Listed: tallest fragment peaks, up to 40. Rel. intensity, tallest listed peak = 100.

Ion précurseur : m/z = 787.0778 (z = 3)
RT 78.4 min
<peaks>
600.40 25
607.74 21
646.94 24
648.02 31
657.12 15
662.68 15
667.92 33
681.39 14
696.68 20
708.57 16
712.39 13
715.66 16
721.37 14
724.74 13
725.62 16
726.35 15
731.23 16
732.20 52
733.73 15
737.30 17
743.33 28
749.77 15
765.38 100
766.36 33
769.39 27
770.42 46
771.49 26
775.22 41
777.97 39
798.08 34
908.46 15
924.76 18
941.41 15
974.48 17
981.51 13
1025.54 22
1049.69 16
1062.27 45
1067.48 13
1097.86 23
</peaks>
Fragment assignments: 765.38: y6, 1067.48: y9 +SSQ, 667.92: y12++ +PVA, 770.42: b8, 1025.54: b11 +PGT, 646.94: b14++ +PVA, 798.08: b17++ +SSQ, 924.76: b19++ +PR, 1062.27: b21++ +FQ, 1097.86: b22++ +A, 732.20: b22+++, 681.39: b15-H2O++, 766.36: y6 iso1, 771.49: b8 iso1
Proposed sequence: VGTDGRALPGTPVASSQPRFQAF 0.90
Mods: none; Chemical formula: C104H163N31O32; Calculated mass: 2358.2080 Da; Error: +1.5 ppm; Explained intensity: 49%; Cleavages seen: 7 of 22; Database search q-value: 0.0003

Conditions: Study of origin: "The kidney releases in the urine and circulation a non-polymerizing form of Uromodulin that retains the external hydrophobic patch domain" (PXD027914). Biological source: Homo sapiens. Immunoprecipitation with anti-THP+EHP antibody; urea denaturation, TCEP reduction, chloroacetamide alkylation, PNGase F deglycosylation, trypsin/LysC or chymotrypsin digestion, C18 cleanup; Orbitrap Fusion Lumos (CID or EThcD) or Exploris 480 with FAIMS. Experimental condition: method: Orbitrap Fusion Lumos, chymotrypsin digest, CID. Digestion protease: chymotrypsin. Precursors were fragmented using CID. Fragment m/z values are accurate only to about 0.5.